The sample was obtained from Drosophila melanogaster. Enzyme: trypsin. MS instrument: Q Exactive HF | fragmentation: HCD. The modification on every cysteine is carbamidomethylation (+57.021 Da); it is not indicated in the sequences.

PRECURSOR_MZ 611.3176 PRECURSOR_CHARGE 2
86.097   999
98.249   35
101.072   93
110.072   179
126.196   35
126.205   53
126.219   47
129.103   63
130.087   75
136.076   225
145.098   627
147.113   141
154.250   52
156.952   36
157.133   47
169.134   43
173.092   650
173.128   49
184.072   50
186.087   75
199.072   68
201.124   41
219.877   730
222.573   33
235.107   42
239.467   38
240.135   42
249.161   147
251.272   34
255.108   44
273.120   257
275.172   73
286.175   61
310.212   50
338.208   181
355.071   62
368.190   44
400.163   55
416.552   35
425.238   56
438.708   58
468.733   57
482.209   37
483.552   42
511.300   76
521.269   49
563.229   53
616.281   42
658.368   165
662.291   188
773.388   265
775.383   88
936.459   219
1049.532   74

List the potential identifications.
TALYDFHVQK, high, 99%

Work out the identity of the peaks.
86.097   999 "L/I immonium"
98.249   35 "?"
101.072   93 "Q immonium"
110.072   179 "H immonium"
126.196   35 "?"
126.205   53 "?"
126.219   47 "?"
129.103   63 "y1-H2O"
130.087   75 "y1-NH3"
136.076   225 "Y immonium"
145.098   627 "a2"
147.113   141 "y1"
154.250   52 "?"
156.952   36 "?"
157.133   47 "?"
169.134   43 "?"
173.092   650 "b2"
173.128   49 "?"
184.072   50 "?"
186.087   75 "?"
199.072   68 "?"
201.124   41 "?"
219.877   730 "?"
222.573   33 "?"
235.107   42 "?"
239.467   38 "?"
240.135   42 "?"
249.161   147 "?"
251.272   34 "?"
255.108   44 "?"
273.120   257 "?"
275.172   73 "y2"
286.175   61 "b3"
310.212   50 "?"
338.208   181 "?"
355.071   62 "?"
368.190   44 "?"
400.163   55 "internal DFH"
416.552   35 "?"
425.238   56 "?"
438.708   58 "?"
468.733   57 "y7++"
482.209   37 "?"
483.552   42 "?"
511.300   76 "y4"
521.269   49 "?"
563.229   53 "internal YDFH"
616.281   42 "?"
658.368   165 "y5"
662.291   188 "?"
773.388   265 "y6"
775.383   88 "?"
936.459   219 "y7"
1049.532   74 "?"

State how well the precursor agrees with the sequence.
Against the calculated m/z of 611.3168, the error is +1.4 ppm.

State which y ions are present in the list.
y1, y2, y4, y5, y6 and y7.

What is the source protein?
Aminomethyltransferase (Gcst, Q5BII9), residues 32 to 41.

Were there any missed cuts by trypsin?
Zero.